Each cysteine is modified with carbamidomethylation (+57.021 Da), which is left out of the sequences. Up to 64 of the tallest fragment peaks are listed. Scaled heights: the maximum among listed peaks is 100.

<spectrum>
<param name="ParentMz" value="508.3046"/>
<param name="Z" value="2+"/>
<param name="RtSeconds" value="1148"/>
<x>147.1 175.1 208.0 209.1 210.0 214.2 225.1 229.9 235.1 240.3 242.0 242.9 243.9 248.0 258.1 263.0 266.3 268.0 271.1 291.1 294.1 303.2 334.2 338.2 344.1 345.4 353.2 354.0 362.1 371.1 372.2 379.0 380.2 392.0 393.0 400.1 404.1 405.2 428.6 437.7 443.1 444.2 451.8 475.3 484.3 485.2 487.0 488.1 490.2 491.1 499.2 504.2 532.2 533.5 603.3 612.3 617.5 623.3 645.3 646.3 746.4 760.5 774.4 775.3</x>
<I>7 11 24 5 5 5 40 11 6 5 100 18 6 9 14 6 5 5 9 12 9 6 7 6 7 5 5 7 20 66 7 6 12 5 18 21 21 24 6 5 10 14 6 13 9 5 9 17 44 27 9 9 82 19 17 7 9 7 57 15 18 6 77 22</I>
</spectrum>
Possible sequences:
* KLQELGATR (confidence 0.65)
Observed mass: 1014.595 Da
Interpreted peaks: 175.1 (y1), 404.1 (y4), 774.4 (y7), 444.2 (y8^2), 242.0 (b2), 612.3 (b5), 258.1 (y2-18), 225.1 (b2-17), 353.2 (b3-17), 214.2 (a2), 775.3 (y7 M+1)

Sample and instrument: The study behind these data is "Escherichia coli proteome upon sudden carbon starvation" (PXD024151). The biological material was derived from Escherichia coli. Recorded for this sample: material: cells. The proteins underwent trypsin digestion. Instrument: LTQ Orbitrap Elite, CID. MS2 resolution: low (0.5 m/z tolerance).